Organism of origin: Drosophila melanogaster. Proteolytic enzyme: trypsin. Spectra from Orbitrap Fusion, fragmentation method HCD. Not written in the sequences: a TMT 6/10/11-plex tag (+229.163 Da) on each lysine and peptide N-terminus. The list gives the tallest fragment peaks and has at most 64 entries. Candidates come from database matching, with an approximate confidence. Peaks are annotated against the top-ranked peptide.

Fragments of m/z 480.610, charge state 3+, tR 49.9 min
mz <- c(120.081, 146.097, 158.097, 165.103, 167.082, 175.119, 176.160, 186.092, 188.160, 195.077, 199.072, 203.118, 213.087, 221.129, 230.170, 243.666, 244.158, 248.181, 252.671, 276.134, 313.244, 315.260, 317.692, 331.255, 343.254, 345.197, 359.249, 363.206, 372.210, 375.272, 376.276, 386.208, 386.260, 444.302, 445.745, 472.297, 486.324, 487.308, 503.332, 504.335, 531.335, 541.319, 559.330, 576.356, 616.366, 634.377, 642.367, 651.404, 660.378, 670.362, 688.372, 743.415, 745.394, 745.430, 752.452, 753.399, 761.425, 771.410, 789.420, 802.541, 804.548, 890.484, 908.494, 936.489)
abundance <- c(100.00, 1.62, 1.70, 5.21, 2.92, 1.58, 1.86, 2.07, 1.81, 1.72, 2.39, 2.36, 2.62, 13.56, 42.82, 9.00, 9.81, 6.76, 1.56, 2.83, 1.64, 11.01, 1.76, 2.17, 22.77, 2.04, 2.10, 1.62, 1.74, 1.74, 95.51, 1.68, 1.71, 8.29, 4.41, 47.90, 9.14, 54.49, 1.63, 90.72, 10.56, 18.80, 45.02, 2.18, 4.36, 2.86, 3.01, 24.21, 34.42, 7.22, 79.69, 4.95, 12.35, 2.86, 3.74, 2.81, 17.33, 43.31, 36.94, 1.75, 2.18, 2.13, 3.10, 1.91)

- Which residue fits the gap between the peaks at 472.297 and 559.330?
  Peak-to-peak difference 87.033; matches serine (S), residue mass 87.032.

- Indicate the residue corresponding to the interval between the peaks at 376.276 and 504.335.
  Gap 128.059: glutamine (Q), residue mass 128.059.

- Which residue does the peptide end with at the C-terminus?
  K, lysine.

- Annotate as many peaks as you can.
  376.276 = y1 | 504.335 = y2 | 252.671 = y2++ | 651.404 = y3 | 752.452 = y4 | 343.254 = b1 | 472.297 = b2 | 559.330 = b3 | 688.372 = b4 | 789.420 = b5 | 936.489 = b6 | 359.249 = y1-NH3 | 486.324 = y2-H2O | 487.308 = y2-NH3 | 244.158 = y2-NH3++ | 634.377 = y3-NH3 | 317.692 = y3-NH3++ | 541.319 = b3-H2O | 670.362 = b4-H2O | 771.410 = b5-H2O | 315.260 = a1 | 444.302 = a2 | 531.335 = a3 | 660.378 = a4 | 761.425 = a5 | 908.494 = a6 | 276.134 = internal FQ | 120.081 = immonium F | 230.170 = whole tag

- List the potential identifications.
  LESETFQK
Confidence: near certain, 99%

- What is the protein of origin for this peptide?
  Eukaryotic translation initiation factor 4G1, isoform B (eIF4G1, A8DZ29), residues 1823 to 1830.

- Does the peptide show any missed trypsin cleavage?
  No site was missed.

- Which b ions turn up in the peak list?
  b1, b2, b3, b4, b5 and b6.